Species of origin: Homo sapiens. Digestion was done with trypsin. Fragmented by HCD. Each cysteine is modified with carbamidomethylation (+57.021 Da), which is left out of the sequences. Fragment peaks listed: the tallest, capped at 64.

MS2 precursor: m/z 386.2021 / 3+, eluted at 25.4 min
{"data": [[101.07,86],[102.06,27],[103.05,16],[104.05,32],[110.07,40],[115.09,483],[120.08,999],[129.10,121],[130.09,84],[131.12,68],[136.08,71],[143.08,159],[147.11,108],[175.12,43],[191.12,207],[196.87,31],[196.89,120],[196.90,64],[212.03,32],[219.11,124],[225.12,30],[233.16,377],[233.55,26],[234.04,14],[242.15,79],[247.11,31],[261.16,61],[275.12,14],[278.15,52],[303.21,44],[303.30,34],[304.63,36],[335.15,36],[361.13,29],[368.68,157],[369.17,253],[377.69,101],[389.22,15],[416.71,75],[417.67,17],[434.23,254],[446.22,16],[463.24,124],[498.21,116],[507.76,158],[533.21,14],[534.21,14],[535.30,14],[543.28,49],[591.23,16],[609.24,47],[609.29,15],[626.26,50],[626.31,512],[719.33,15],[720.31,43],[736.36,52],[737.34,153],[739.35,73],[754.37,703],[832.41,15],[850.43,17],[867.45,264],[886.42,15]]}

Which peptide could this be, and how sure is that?
AAFLQYCRK
Probability: 99%

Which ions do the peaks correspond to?
101.07,Imm-Q
115.09,a(2)
120.08,Imm-F
129.10,y(1)-H2O
130.09,y(1)-NH3
136.08,Imm-Y
143.08,b(2)
147.11,y(1)
191.12,int AF-CO
219.11,int AF
233.16,int FL-CO
242.15,int LQ
261.16,int FL
303.21,y(2)
369.17,y(5)-NH3²⁺
377.69,y(5)²⁺
389.22,int FLQ
434.23,y(6)²⁺
446.22,y(3)-NH3
463.24,y(3)
507.76,y(7)²⁺
543.28,y(8)²⁺
609.29,y(4)-NH3
626.31,y(4)
737.34,y(5)-NH3
754.37,y(5)
850.43,y(6)-NH3
867.45,y(6)

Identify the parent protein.
Nuclear pore complex protein Nup133 (NUP133, Q8WUM0), residues 524 to 532.

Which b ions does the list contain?
b2.

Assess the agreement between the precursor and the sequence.
The computed m/z is 386.2026; the error is therefore -1.2 ppm.

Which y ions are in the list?
y1, y2, y3, y4, y5, y6, y7 and y8.